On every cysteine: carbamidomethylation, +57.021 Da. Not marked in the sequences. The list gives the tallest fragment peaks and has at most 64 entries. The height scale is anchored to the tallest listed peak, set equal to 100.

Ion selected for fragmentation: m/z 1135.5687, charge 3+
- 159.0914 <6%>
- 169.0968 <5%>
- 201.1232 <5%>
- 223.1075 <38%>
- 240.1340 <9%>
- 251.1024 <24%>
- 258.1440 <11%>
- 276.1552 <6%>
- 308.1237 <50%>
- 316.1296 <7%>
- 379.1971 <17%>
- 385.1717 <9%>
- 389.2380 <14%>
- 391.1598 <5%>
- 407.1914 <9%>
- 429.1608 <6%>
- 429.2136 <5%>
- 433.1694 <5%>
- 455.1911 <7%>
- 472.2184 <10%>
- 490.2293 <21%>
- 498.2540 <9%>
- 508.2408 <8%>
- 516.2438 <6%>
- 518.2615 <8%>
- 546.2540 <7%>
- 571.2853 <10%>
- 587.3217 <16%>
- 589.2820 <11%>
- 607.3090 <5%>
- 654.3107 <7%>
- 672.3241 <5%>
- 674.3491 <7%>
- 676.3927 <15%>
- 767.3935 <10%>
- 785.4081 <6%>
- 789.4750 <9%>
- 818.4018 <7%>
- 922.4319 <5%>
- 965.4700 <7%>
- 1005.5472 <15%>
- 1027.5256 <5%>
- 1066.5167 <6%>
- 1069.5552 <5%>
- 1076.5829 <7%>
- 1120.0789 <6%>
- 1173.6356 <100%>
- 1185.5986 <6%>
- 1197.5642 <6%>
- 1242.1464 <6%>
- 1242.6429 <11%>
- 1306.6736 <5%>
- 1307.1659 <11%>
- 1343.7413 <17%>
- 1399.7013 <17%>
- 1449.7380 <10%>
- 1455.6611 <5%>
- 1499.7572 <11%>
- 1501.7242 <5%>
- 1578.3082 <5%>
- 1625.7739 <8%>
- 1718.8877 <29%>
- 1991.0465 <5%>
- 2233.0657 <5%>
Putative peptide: SYGVTVWELMTFGSKPYDGIPASEISSILEK
Certainty: very strong, 99%
Mods: none | Formula: C156H238N34O49S | Monoisotopic mass: 3403.6898 Da | Precursor error: -1.6 ppm | Intensity explained: 77% | Observed mass: 3403.684 Da | Order taken from the database: S1-Y2, G13-K15, P16-D18, G19-I20, S23-E24, S26-I28, E30-K31
Interpreted peaks: 276.1552: y2+, 389.2380: y3+, 676.3927: y6+, 789.4750: y7+, 1005.5472: y9+, 1076.5829: y10+, 1173.6356: y11+, 587.3217: y11++, 1343.7413: y13+, 1718.8877: y16+, 1991.0465: y19+, 1069.5552: y20++, 1120.0789: y21++, 1185.5986: y22++, 1242.1464: y23++, 1306.6736: y24++, 1399.7013: y25++, 1499.7572: y27++, 251.1024: b2+, 308.1237: b3+, 407.1914: b4+, 508.2408: b5+, 607.3090: b6+, 922.4319: b8+, 258.1440: y2-H2O+, 490.2293: b5-H2O+, 223.1075: a2+, 379.1971: a4+, 169.0968: internal PA, 201.1232: internal VT, 316.1296: internal WE, 385.1717: internal PASE, 429.2136: internal WEL, 433.1694: internal PYDG, 498.2540: internal PASEI, 516.2438: internal TVWE, 546.2540: internal PYDGI, 159.0914: imm(W), 1242.6429: y23++ M+1, 1307.1659: y24++ M+1

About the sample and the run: Origin (species): Homo sapiens. Affinity purification–mass spectrometry of EGFR was used to profile the phosphorylation, ubiquitination and interactome of wild-type and endocytosis-defective EGFR variants. Cells expressing each variant were left untreated or stimulated with EGF (at 37 °C or 4 °C) or the stress agent anisomycin, in triplicate, with parental cells as an immunoprecipitation background control. Ions fragmented via HCD.